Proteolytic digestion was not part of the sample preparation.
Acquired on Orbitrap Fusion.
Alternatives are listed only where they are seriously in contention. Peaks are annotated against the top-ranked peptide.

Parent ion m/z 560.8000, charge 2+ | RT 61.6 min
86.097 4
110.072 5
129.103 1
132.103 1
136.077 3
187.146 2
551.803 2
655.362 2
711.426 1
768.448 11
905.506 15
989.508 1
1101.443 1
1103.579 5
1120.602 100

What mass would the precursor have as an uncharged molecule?
Result 1119.585 Da; calc: (m/z − 1.00728) × 2.

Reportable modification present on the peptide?
No, there is none to report.

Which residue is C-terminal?
Leucine or isoleucine, i.e. L/I.

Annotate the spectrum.
86.097 L/I immonium
110.072 H immonium
132.103 y(1)
136.077 Y immonium
551.803 parent-H2O++
711.426 y(5)
768.448 y(6)
905.506 y(7)
989.508 b(8)
1120.602 parent

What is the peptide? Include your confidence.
{"NTHGFRIYL": 0.99}

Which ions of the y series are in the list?
y1, y5, y6 and y7.

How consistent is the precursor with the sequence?
Computed m/z 560.7985, giving +2.6 ppm error.

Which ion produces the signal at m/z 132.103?
What appears at m/z 132.103 is y(1), namely the last residue (L), charge 1+.

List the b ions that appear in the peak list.
b8.